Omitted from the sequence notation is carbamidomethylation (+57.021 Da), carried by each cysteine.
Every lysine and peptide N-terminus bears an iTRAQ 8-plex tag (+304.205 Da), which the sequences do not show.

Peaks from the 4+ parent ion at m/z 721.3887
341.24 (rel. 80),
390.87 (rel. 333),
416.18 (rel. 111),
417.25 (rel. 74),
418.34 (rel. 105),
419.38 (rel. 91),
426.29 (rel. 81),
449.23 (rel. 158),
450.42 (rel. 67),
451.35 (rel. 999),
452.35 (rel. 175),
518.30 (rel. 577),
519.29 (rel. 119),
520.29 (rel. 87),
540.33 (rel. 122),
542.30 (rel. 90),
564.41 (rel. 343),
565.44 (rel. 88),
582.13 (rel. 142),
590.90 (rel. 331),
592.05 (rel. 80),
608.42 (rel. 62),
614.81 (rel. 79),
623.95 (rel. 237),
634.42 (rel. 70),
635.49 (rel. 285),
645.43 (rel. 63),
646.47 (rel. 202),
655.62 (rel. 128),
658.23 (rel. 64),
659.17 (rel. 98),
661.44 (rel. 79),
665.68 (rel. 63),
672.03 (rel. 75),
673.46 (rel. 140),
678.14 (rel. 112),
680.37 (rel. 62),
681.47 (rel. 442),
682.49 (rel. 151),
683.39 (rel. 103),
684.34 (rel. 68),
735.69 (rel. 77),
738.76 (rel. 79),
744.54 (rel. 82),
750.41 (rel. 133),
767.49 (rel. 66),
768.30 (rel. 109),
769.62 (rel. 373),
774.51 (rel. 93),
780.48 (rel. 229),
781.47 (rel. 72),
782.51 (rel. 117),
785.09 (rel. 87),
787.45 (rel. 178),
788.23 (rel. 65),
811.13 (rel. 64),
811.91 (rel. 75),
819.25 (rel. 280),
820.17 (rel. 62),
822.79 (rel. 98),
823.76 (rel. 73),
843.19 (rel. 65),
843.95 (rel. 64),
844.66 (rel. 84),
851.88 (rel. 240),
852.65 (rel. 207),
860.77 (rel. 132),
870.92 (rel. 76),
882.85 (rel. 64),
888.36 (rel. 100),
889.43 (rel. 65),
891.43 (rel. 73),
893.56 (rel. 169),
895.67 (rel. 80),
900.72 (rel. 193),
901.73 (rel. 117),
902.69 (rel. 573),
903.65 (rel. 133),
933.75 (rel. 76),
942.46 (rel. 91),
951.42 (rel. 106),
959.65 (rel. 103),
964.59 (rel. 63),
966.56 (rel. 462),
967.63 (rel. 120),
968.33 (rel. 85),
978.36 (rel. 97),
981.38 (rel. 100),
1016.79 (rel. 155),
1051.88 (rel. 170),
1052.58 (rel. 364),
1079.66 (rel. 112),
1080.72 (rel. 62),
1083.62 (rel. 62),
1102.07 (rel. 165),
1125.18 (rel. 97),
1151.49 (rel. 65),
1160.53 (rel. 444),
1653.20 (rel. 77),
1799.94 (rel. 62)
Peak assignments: y1 (451.35) | y2 (564.41) | y3 (635.49) | y4 (782.51) | y7 (1083.62) | y7²⁺ (542.30) | y8²⁺ (623.95) | y9²⁺ (673.46) | y11²⁺ (787.45) | y12²⁺ (851.88) | y13²⁺ (902.69) | y15²⁺ (1016.79) | y17²⁺ (1102.07) | b2 (518.30) | b3 (681.47) | b3²⁺ (341.24) | b4 (780.48) | b4²⁺ (390.87) | b5²⁺ (426.29) | b6 (966.56) | b7 (1079.66) | b8²⁺ (590.90) | b11²⁺ (769.62) | b12²⁺ (819.25) | b13 (1799.94) | b13²⁺ (900.72) | b14²⁺ (951.42) | b18²⁺ (1160.53) | y6-H2O (964.59) | b13-H2O²⁺ (891.43) | y5-H2O or y13-H2O²⁺ (893.56) | y1 iso1 (452.35) | b2 iso1 (519.29) | y2 iso1 (565.44) | b3 iso1 (682.49) | b4 iso1 (781.47) | b6 iso1 (967.63) | b7 iso1 (1080.72)
Best hit: NVYVADLTEEVVYTAEM(+15.99)ALK
Assignment confidence: 0.99
Runners-up: none found
Mods: oxidation on M17
Elemental formula: C115[13C]14H208N28[15N]2O41S
Theoretical neutral mass: 2881.5244 Da
Explained intensity: 59%
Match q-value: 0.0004
Observed mass: 2881.526 Da

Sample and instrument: The sample was prepared from Rattus rattus. The sample: material: INS-1E insulinoma cells; strain: INS-1E. The protein sample was treated with trypsin for digestion. These are CID spectra acquired on LTQ Orbitrap Velos. Fragment masses are of low resolution, good to about 0.5 m/z.